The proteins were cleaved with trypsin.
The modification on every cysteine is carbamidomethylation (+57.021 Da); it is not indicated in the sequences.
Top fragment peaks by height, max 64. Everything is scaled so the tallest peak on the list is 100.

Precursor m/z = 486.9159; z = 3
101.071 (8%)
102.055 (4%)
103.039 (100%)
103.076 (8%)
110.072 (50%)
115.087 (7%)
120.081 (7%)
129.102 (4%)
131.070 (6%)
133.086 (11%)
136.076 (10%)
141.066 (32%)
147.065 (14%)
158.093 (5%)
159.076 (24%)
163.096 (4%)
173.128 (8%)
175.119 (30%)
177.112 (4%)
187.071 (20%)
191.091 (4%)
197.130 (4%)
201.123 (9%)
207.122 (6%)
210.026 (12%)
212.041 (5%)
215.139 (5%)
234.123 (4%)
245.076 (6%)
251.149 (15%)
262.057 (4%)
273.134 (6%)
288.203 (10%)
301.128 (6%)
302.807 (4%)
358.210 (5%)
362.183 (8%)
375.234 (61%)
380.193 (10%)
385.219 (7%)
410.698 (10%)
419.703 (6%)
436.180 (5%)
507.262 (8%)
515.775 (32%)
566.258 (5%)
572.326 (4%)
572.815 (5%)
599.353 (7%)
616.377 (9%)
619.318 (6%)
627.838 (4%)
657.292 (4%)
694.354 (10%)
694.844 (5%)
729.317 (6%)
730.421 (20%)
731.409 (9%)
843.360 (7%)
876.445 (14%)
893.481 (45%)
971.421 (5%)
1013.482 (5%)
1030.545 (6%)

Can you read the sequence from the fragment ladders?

A neutral mass of 1457.726 Da follows from the precursor at m/z 486.9159 with charge 3+.

We read the y series from the C-terminus, starting from water plus a proton (19.018):
y1 175.119: +156.101 = R
y2 288.203: +113.084 = L/I
y3 375.234: +87.031 = S
y5 616.377: +241.143 = a gap that could be L/I + Q
y6 730.421: +114.044 = N
y7 893.481: +163.060 = Y
y8 1030.545: +137.064 = H
From the end of the y ladder to the whole peptide (MH+): 428.19 = an unresolved gap

b series, read from the N-terminus, beginning at a proton (1.007):
b(n) 187.071: +186.064 = a gap that could be W, or A + D, or E + G
b(n) 566.258: +379.187 = an unresolved gap
b(n) 729.317: +163.059 = Y
b(n) 843.360: +114.043 = N
b(n) 971.421: +128.061 = Q

b 187.071 plus y 1030.545 differs from the neutral mass plus two protons by 242.12 = a gap that could be E + L/I, or K + N
b 971.421 plus y 375.234 differs from the neutral mass plus two protons by 113.09 = L/I

From these steps alone: <gap 186.064><gap 242.12>HYNQLSLR. L is written for L/I.

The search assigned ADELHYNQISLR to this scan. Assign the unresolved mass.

Gap 186.064 -> AD (186.064)
Gap 242.12 -> EL (242.127)
Peptide mass: 1457.726 Da (calculated).

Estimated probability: 99%
Interpreted peaks: 175.119 y1 | 288.203 y2 | 375.234 y3 | 616.377 y5 | 730.421 y6 | 893.481 y7 | 1030.545 y8 | 515.775 y8²⁺ | 694.354 y11²⁺ | 187.071 b2 | 566.258 b5 | 729.317 b6 | 843.360 b7 | 971.421 b8 | 158.093 y1-NH3 | 358.210 y3-NH3 | 599.353 y5-NH3 | 507.262 y8-NH3²⁺ | 627.838 y10-H2O²⁺ | 159.076 a2 | 173.128 int(IS-CO) | 201.123 int(IS) | 245.076 int(DE) | 251.149 int(LH) | 273.134 int(HY-CO) | 301.128 int(HY) | 362.183 int(ELH-H2O) | 380.193 int(ELH) | 101.071 immonium Q | 102.055 immonium E | 110.072 immonium H | 136.076 immonium Y